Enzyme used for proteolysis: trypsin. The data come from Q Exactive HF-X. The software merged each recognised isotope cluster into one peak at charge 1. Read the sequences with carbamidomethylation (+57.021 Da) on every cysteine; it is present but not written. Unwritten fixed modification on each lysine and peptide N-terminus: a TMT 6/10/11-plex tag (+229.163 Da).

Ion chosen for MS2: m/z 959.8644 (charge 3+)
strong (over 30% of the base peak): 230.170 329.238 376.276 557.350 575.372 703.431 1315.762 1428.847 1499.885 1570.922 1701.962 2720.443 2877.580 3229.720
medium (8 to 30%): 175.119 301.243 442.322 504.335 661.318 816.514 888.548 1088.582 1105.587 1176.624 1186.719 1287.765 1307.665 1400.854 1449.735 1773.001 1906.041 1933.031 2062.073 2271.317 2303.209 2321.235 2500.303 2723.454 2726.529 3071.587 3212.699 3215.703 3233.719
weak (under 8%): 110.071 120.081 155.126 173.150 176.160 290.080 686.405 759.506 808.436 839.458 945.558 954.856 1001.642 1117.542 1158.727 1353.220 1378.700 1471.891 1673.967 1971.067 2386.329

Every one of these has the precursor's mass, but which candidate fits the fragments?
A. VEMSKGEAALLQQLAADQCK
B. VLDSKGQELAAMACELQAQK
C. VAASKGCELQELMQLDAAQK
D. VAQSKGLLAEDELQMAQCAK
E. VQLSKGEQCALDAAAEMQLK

Best fit: B
b and y ions matched to peaks: 2 for A, 26 for B, 5 for C, 4 for D and 2 for E.

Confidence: almost certain
Marked peaks: intact tag 230.170, int. CE 290.080, a_1 301.243, b_1 329.238, y_1 376.276, b_2 442.322, y_2 504.335, b_3 557.350, y_3 575.372, y_4-NH3 686.405, y_4 703.431, y_5 816.514, y_6 945.558, b_5 1001.642, y_7 1105.587, a_7 1158.727, y_8 1176.624, b_7 1186.719, a_8 1287.765, y_9 1307.665, b_8 1315.762, y_10 1378.700, a_9 1400.854, b_9 1428.847, y_11 1449.735, a_10 1471.891, b_10 1499.885, b_11 1570.922, a_12 1673.967, b_12 1701.962, b_13 1773.001, b_14 1933.031, b_15 2062.073, b_17 2303.209, y_17 2321.235, precursor 2877.580